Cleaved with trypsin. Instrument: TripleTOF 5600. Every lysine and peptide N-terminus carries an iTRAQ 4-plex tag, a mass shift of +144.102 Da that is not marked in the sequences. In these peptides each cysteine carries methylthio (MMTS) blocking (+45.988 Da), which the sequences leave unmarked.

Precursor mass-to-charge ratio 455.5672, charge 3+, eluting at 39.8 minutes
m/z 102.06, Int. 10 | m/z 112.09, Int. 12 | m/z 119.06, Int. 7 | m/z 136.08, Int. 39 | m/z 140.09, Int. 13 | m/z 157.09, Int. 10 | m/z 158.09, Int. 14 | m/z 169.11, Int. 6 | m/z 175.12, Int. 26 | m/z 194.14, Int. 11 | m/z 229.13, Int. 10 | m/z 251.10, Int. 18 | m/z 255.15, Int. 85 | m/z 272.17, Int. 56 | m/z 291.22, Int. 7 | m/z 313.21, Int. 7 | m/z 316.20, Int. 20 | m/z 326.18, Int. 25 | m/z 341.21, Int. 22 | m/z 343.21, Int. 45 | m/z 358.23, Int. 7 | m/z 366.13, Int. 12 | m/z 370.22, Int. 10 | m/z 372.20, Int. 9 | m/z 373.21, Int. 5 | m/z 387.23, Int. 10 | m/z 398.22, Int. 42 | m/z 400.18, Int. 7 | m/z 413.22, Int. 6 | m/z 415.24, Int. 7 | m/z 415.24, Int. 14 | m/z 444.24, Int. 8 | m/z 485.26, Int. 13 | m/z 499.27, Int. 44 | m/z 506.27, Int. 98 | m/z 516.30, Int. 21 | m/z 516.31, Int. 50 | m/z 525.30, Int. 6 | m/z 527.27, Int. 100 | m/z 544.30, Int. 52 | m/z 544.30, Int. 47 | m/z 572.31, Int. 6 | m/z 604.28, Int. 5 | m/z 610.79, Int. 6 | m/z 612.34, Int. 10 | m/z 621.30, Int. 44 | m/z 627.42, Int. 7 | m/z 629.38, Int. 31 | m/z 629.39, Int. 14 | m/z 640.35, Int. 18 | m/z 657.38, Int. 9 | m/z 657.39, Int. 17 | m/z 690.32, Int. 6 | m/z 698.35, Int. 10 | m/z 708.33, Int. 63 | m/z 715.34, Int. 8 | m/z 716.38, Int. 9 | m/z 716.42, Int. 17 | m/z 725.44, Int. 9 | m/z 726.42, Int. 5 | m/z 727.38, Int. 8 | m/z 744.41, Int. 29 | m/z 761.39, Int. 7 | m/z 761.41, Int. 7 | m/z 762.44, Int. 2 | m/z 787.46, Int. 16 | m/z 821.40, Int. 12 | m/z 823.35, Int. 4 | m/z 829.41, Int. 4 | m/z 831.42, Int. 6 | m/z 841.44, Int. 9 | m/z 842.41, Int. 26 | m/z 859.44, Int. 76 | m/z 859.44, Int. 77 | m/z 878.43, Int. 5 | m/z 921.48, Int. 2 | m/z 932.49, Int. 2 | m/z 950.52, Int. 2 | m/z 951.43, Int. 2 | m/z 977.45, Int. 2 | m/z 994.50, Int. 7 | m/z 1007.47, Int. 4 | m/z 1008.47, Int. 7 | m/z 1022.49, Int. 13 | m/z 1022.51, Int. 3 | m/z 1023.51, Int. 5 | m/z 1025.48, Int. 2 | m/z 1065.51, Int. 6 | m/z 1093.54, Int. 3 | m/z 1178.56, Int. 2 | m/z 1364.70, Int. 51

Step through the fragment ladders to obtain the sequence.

The neutral mass of the precursor (m/z 455.5672, 3+) is 1363.680 Da.

y series, C-terminal residue first, counted from water plus a proton (19.018):
y1 175.12: +156.10 = R
y2 272.17: +97.05 = P
y3 343.21: +71.04 = A
y4 506.27: +163.06 = Y
y5 621.30: +115.03 = D
y6 708.33: +87.03 = S
y7 821.40: +113.07 = L/I
y? 1007.47: +186.07 = possibly W, or A + D, or E + G (order not shown)
From the end of the y ladder to the whole peptide (MH+): 357.22 = possibly G + R, or N + V, after taking off the terminal +144.10 (order not shown)

Beginning at a proton (1.007), read the b ions from the N-terminus:
b2 358.23: +357.22 = possibly G + R, or N + V, after taking off the terminal +144.10 (order not shown)
b? 544.30: +186.07 = possibly W, or A + D, or E + G (order not shown)
b? 657.38: +113.08 = L/I
b? 744.41: +87.03 = S
b? 859.44: +115.03 = D
b? 1022.51: +163.07 = Y
b? 1093.54: +71.03 = A
From: last b ion; to: whole peptide (MH+ - H2O); difference: 253.14 = possibly P + R (order not shown)

So far the sequence reads (357.22 Da)(186.07 Da)LSDYAPR, with masses in place of the unread parts. Any L could be I.

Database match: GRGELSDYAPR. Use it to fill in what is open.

357.22 Da is [iTRAQ4plex]-GR, whose residues add up to 357.225.
186.07 Da is GE, whose residues add up to 186.064.
The peptide's calculated mass is 1363.697 Da.

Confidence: 0.99
Peak identities: 175.12 = y1, 272.17 = y2, 343.21 = y3, 506.27 = y4, 621.30 = y5, 708.33 = y6, 821.40 = y7, 1007.47 = y9, 358.23 = b2, 544.30 = b4, 657.38 = b5, 744.41 = b6, 859.44 = b7, 1022.51 = b8, 1093.54 = b9, 158.09 = y1-NH3, 255.15 = y2-NH3, 326.18 = y3-NH3, 604.28 = y5-NH3, 690.32 = y6-H2O, 341.21 = b2-NH3, 398.22 = b3-NH3, 527.27 = b4-NH3, 640.35 = b5-NH3, 727.38 = b6-NH3, 841.44 = b7-H2O, 842.41 = b7-NH3, 516.30 = a4, 629.38 = a5, 716.42 = a6, 1364.70 = prec, 366.13 = int. SDY, 136.08 = imm(Y)